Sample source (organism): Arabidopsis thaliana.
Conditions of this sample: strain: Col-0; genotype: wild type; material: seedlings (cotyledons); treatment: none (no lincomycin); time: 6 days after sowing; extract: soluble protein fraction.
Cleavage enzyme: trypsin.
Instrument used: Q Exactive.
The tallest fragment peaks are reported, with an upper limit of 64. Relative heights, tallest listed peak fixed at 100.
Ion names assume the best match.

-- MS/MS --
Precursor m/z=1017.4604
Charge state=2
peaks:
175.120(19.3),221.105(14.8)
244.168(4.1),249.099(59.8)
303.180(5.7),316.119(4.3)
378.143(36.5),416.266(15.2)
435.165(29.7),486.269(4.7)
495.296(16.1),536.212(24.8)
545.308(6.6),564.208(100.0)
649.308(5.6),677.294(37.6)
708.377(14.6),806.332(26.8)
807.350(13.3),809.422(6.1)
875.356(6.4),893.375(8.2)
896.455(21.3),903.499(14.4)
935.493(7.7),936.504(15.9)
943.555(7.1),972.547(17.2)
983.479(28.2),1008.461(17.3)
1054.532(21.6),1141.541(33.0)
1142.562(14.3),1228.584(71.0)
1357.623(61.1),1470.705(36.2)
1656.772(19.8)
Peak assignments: y1 = 175.12; a2 = 221.11; b2 = 249.10; y2 = 303.18; b3 = 378.14; y3 = 416.27; b4 = 435.17; a5 = 536.21; y4 = 545.31; b5 = 564.21; b6 = 677.29; y5 = 708.38; b7 = 806.33; y6 = 809.42; b8-H2O = 875.36; b8 = 893.38; y7 = 896.46; y8 = 983.48; precursor-H2O++ = 1008.46; y9 = 1054.53; y10 = 1141.54; y11 = 1228.58; y12 = 1357.62; y13 = 1470.71; y15 = 1656.77
Candidate peptides:
1) (-17.03)-QHEGELESSASSTYELQR - 99%
PTMs: cyclisation to pyroglutamate on the N-terminus
Molecular formula: C84H128N24O35
Share of listed intensity explained: 85%
Bond coverage: 16 of 17
Protein's organism: Arabidopsis thaliana
Measured neutral mass: 2032.906 Da
Order not shown by the fragments: Q1-H2